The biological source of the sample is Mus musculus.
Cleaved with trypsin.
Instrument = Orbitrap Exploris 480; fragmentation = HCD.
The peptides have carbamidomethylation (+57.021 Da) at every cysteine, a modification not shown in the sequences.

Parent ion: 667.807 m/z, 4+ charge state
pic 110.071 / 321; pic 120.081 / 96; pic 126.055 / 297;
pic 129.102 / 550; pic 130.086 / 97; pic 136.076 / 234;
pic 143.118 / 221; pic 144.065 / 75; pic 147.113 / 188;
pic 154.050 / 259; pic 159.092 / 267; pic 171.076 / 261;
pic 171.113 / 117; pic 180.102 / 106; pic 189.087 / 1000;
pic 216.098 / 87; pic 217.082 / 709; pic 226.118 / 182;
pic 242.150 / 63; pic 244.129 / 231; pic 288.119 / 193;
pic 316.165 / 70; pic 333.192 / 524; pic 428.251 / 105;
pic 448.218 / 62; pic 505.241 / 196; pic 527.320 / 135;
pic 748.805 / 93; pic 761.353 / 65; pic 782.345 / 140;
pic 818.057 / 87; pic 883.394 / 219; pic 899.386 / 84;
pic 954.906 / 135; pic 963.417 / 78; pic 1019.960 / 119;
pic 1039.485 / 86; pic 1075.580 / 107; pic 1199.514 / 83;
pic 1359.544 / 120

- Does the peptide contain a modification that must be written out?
  No modifications to list.

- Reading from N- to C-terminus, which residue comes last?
  It is lysine (K).

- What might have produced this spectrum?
  SEAVDKIQSTLHCCGVTNYGDWK
Estimated confidence: secure, 99%

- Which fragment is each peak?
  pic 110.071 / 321 H immonium; pic 120.081 / 96 ?; pic 126.055 / 297 ?;
pic 129.102 / 550 y1-H2O; pic 130.086 / 97 y1-NH3; pic 136.076 / 234 Y immonium;
pic 143.118 / 221 internal-AV-CO; pic 144.065 / 75 ?; pic 147.113 / 188 y1;
pic 154.050 / 259 ?; pic 159.092 / 267 W immonium; pic 171.076 / 261 ?;
pic 171.113 / 117 internal-AV; pic 180.102 / 106 ?; pic 189.087 / 1000 a2;
pic 216.098 / 87 y3-NH3^2; pic 217.082 / 709 b2; pic 226.118 / 182 ?;
pic 242.150 / 63 internal-IQ; pic 244.129 / 231 internal-DK; pic 288.119 / 193 b3;
pic 316.165 / 70 y2-NH3; pic 333.192 / 524 y2; pic 428.251 / 105 ?;
pic 448.218 / 62 y3; pic 505.241 / 196 y4; pic 527.320 / 135 ?;
pic 748.805 / 93 y12^2; pic 761.353 / 65 y19^3; pic 782.345 / 140 y6;
pic 818.057 / 87 y21^3; pic 883.394 / 219 y7; pic 899.386 / 84 y15^2;
pic 954.906 / 135 y16-NH3^2; pic 963.417 / 78 y16^2; pic 1019.960 / 119 y17^2;
pic 1039.485 / 86 y9; pic 1075.580 / 107 ?; pic 1199.514 / 83 y10;
pic 1359.544 / 120 y11

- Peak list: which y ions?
  y1, y2, y3, y4, y6, y7, y9, y10, y11, y12, y15, y16, y17, y19 and y21.

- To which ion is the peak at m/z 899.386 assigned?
  Assignment for m/z 899.386: y15^2, i.e. the last 15 residues (STLHCCGVTNYGDWK), charge 2+.